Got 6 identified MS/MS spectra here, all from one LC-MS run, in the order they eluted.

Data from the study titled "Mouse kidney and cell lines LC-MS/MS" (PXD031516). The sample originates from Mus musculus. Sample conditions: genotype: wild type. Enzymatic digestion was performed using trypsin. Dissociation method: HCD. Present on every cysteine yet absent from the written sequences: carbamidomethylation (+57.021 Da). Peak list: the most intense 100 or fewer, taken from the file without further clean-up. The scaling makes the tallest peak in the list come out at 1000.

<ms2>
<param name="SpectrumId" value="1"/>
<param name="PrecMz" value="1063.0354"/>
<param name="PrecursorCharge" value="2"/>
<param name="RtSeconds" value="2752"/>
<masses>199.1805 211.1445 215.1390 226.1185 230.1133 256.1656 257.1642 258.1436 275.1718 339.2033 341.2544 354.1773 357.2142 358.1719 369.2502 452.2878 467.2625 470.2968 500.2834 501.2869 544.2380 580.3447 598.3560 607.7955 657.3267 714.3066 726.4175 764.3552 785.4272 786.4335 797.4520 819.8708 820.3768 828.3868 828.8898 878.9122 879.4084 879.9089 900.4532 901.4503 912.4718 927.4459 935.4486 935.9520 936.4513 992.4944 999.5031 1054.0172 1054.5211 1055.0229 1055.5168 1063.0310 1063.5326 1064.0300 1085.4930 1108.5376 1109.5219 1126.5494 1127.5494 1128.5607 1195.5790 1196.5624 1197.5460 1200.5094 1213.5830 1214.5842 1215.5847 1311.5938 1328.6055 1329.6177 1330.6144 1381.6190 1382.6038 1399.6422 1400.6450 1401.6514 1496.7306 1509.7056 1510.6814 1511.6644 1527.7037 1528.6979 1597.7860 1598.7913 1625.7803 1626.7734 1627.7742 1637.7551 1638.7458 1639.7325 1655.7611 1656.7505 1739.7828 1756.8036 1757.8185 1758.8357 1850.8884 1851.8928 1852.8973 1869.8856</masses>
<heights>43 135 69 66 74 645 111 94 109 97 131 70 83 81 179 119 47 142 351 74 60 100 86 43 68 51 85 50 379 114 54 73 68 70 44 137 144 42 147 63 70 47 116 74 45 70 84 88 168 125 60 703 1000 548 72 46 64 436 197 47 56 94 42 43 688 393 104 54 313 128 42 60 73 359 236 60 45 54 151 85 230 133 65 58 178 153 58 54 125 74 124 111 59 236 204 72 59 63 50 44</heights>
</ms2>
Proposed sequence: AALLTQQADSPEDREPQQK (confidence 0.99)
Mods: none
Chemical formula: C88H145N27O34
Explained intensity: 92%
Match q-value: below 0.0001
Species: Mus musculus
Precursor neutral mass: 2124.056 Da
Ions assigned: 215.1390 = int. LT, 226.1185 = int. PQ, 230.1133 = int. TQ, 256.1656 = b3, 258.1436 = y2-NH3, 275.1718 = y2, 341.2544 = a4, 354.1773 = int. PQQ, 358.1719 = int. TQQ, 369.2502 = b4, 452.2878 = b5-H2O, 470.2968 = b5, 500.2834 = y4, 501.2869 = y4 isotope, 580.3447 = b6-H2O, 598.3560 = b6, 726.4175 = b7, 764.3552 = y13++, 785.4272 = y6, 786.4335 = y6 isotope, 797.4520 = b8, 819.8708 = y14-NH3++, 820.3768 = y14-NH3++ isotope, 828.3868 = y14++, 828.8898 = y14++ isotope, 878.9122 = y15++, 879.4084 = y15++ isotope, 879.9089 = y15++ 2nd isotope, 900.4532 = y7, 901.4503 = y7 isotope, 912.4718 = b9, 935.4486 = y16++, 935.9520 = y16++ isotope, 936.4513 = y16++ 2nd isotope, 999.5031 = b10, 1054.0172 = precursor-H2O++, 1054.5211 = precursor-NH3++, 1055.0229 = precursor-NH3++ isotope, 1055.5168 = precursor-NH3++ 2nd isotope, 1063.0310 = precursor++, 1063.5326 = precursor++ isotope, 1064.0300 = precursor++ 2nd isotope, 1108.5376 = y9-H2O, 1109.5219 = y9-NH3, 1126.5494 = y9, 1127.5494 = y9 isotope, 1128.5607 = y9 2nd isotope, 1195.5790 = y10-H2O, 1196.5624 = y10-NH3, 1213.5830 = y10, 1214.5842 = y10 isotope, 1215.5847 = y10 2nd isotope, 1311.5938 = y11-NH3, 1328.6055 = y11, 1329.6177 = y11 isotope, 1330.6144 = y11 2nd isotope, 1381.6190 = y12-H2O, 1382.6038 = y12-NH3, 1399.6422 = y12, 1400.6450 = y12 isotope, 1401.6514 = y12 2nd isotope, 1496.7306 = b14, 1509.7056 = y13-H2O, 1510.6814 = y13-NH3, 1527.7037 = y13, 1528.6979 = y13 isotope, 1597.7860 = a15, 1598.7913 = a15 isotope, 1625.7803 = b15, 1626.7734 = b15 isotope, 1627.7742 = b15 2nd isotope, 1637.7551 = y14-H2O, 1638.7458 = y14-NH3, 1655.7611 = y14, 1656.7505 = y14 isotope, 1739.7828 = y15-NH3, 1756.8036 = y15, 1757.8185 = y15 isotope, 1758.8357 = y15 2nd isotope, 1850.8884 = b17, 1851.8928 = b17 isotope, 1852.8973 = b17 2nd isotope, 1869.8856 = y16

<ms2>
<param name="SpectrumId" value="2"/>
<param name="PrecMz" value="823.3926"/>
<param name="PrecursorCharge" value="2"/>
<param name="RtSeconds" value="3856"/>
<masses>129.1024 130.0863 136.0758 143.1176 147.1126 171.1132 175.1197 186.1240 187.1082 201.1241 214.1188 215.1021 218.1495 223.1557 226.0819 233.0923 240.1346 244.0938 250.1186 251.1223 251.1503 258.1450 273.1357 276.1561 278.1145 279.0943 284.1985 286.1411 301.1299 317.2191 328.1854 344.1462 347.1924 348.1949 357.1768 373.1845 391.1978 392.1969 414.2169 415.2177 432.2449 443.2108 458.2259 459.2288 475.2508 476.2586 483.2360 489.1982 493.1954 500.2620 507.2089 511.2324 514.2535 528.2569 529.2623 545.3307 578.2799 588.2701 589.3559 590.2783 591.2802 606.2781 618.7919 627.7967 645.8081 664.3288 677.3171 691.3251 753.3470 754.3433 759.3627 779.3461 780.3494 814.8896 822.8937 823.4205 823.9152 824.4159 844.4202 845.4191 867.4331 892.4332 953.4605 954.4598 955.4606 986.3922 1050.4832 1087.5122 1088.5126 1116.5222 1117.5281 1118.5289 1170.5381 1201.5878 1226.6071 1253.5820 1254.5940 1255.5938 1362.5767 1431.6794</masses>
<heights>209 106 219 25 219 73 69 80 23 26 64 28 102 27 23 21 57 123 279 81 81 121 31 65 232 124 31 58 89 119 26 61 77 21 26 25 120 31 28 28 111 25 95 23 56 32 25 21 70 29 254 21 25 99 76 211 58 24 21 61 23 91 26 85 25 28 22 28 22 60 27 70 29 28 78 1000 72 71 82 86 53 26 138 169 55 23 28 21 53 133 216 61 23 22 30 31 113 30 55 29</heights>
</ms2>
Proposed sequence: VALAGTFHYYSCEK (confidence 0.99)
Mods: only the fixed ones
Chemical formula: C75H108N18O22S
Explained intensity: 15%
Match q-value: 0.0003
Species: Mus musculus
Precursor neutral mass: 1644.771 Da
Ions assigned: 129.1024 = y1-H2O, 130.0863 = y1-NH3, 136.0758 = imm Y, 143.1176 = a2, 147.1126 = y1, 171.1132 = b2, 258.1450 = y2-H2O, 276.1561 = y2, 284.1985 = b3, 814.8896 = precursor-NH3++, 986.3922 = y7, 1362.5767 = y11

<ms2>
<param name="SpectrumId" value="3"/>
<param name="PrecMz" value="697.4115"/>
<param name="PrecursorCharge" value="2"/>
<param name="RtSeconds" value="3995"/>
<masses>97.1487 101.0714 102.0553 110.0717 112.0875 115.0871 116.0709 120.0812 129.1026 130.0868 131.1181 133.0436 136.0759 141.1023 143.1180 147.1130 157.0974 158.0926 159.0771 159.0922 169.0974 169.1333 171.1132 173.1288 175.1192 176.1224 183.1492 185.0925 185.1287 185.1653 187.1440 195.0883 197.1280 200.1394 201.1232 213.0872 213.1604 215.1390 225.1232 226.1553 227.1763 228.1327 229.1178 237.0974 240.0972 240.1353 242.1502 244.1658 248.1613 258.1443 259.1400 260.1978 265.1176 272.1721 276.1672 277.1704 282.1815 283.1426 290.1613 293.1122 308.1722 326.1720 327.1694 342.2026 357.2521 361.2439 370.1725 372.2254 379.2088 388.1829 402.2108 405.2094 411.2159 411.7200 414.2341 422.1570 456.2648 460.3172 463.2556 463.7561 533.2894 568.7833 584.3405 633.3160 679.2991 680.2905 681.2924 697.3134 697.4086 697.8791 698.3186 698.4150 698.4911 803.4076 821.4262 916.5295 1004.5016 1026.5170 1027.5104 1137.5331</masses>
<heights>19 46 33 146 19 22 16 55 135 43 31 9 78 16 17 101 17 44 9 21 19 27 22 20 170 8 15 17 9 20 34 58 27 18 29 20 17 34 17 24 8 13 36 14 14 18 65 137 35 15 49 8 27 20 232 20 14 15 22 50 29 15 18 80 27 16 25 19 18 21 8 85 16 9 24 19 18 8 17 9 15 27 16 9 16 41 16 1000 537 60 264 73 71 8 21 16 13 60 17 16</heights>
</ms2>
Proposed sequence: HGLAVGANTIVLTK (confidence 0.99)
Mods: none
Chemical formula: C62H108N18O18
Explained intensity: 24%
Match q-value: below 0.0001
Species: Mus musculus
Precursor neutral mass: 1392.808 Da
Ions assigned: 110.0717 = imm H, 129.1026 = y1-H2O, 130.0868 = y1-NH3, 147.1130 = y1, 195.0883 = b2, 248.1613 = y2, 290.1613 = b3-H2O, 308.1722 = b3, 361.2439 = y3, 379.2088 = b4, 402.2108 = b9-H2O++, 411.2159 = b9++, 411.7200 = b9++ isotope, 460.3172 = y4, 697.4086 = precursor++, 803.4076 = b9-H2O, 821.4262 = b9

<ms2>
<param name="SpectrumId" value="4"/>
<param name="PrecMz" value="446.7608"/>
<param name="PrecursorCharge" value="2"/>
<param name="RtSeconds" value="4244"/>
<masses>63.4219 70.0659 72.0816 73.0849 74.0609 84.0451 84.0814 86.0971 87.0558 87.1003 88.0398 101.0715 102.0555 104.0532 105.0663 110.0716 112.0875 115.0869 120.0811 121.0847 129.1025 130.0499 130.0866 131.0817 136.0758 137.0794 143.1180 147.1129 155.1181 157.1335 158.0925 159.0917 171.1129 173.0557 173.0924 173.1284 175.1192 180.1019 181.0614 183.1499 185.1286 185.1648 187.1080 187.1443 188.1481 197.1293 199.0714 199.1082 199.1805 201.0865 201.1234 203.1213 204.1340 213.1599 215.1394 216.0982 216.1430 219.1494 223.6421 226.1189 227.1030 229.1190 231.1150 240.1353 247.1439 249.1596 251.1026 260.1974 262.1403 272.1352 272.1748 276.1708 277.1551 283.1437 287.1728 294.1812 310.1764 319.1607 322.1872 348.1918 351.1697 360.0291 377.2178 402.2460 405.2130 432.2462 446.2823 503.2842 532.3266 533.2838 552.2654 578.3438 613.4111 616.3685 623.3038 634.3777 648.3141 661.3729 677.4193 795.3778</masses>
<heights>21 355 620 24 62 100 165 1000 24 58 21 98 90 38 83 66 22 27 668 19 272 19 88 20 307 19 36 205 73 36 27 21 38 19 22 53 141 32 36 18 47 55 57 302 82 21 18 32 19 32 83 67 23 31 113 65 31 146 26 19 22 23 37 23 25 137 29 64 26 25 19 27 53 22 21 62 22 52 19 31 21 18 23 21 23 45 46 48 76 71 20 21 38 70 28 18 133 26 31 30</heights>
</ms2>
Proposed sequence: LYLALGDK (confidence 0.99)
Mods: none
Chemical formula: C42H69N9O12
Explained intensity: 33%
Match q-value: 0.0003
Species: Mus musculus
Precursor neutral mass: 891.507 Da
Ions assigned: 84.0814 = imm K-NH3, 86.0971 = imm L/I, 87.1003 = imm L/I isotope, 88.0398 = imm D, 129.1025 = y1-H2O, 130.0866 = y1-NH3, 136.0758 = imm Y, 137.0794 = imm Y isotope, 147.1129 = y1, 249.1596 = a2, 262.1403 = y2, 277.1551 = b2, 319.1607 = y3, 348.1918 = int. YLA, 432.2462 = y4, 503.2842 = y5, 616.3685 = y6
Likely interfering peptide: VFDMLNR/2 at m/z 447.73, with 175.1192 = y1, 247.1439 = b2, 402.2460 = y3, 533.2838 = y4, 648.3141 = y5, 795.3778 = y6

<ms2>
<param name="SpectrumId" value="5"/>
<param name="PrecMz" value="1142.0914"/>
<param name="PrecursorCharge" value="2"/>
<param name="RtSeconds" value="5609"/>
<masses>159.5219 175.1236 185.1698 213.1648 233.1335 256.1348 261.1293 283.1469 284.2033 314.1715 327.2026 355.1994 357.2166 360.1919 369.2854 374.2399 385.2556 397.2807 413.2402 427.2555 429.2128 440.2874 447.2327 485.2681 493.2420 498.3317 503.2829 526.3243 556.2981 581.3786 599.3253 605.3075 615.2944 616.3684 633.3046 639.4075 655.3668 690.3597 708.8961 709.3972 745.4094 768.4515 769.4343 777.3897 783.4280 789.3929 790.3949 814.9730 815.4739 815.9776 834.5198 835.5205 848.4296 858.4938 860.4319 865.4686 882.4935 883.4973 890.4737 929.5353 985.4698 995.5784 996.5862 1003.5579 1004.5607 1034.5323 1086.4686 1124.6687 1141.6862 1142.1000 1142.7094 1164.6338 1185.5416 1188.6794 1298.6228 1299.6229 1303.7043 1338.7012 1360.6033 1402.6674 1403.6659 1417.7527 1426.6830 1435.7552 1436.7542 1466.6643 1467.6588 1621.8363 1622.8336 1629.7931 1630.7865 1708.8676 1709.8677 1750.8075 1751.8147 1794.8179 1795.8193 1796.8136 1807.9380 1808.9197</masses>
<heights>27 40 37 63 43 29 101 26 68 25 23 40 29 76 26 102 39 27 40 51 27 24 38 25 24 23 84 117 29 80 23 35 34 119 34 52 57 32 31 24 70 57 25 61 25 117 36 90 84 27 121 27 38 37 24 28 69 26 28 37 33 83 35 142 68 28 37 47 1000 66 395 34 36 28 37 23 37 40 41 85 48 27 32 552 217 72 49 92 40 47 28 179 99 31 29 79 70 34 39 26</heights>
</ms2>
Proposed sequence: SKPYVSWPSSGGSEPGVPVPLR (confidence 0.90)
Mods: none
Chemical formula: C104H159N27O31
Explained intensity: 26%
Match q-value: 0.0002
Species: Mus musculus
Precursor neutral mass: 2282.168 Da
Ions assigned: 360.1919 = int. PYV, 385.2556 = y3, 581.3786 = y5, 633.3046 = int. PYVSW, 834.5198 = y8, 835.5205 = y8 isotope, 848.4296 = b7, 1034.5323 = y20++, 1142.1000 = precursor++, 1164.6338 = y12, 1338.7012 = y14, 1417.7527 = y15-H2O, 1435.7552 = y15, 1436.7542 = y15 isotope, 1621.8363 = y16, 1622.8336 = y16 isotope, 1708.8676 = y17, 1709.8677 = y17 isotope, 1807.9380 = y18

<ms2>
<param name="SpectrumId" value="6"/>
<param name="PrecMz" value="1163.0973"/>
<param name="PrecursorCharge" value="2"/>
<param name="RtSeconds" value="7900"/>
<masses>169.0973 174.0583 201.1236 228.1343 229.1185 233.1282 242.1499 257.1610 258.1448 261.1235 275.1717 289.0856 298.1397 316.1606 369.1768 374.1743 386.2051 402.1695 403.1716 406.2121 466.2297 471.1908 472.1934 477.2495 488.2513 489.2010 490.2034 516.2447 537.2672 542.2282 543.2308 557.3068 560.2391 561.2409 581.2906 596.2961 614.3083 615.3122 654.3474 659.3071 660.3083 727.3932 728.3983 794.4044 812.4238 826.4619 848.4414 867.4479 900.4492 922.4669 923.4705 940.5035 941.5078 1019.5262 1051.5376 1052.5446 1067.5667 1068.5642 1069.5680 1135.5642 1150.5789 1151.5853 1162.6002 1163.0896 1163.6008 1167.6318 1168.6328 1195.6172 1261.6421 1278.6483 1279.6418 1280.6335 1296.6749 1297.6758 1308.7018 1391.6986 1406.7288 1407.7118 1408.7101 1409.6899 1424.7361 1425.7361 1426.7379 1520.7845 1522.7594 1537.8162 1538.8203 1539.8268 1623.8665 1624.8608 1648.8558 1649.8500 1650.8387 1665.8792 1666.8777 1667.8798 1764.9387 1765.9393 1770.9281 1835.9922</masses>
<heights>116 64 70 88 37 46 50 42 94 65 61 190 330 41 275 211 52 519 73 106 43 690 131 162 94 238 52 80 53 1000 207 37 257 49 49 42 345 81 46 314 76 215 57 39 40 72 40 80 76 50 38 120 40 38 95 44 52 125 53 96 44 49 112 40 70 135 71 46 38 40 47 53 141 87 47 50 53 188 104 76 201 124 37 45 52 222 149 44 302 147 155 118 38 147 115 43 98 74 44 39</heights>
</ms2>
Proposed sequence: SVPAEAFPAFLQTVSLEDYLK (confidence 0.90)
Mods: none
Chemical formula: C109H165N23O33
Explained intensity: 8%
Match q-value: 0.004
Species: Mus musculus
Precursor neutral mass: 2324.180 Da
Ions assigned: 169.0973 = b2-H2O, 466.2297 = b5-H2O, 537.2672 = b6-H2O, 812.4238 = y14++, 867.4479 = y7, 1067.5667 = y9, 1195.6172 = y10, 1308.7018 = y11, 1623.8665 = y14, 1624.8608 = y14 isotope, 1770.9281 = y15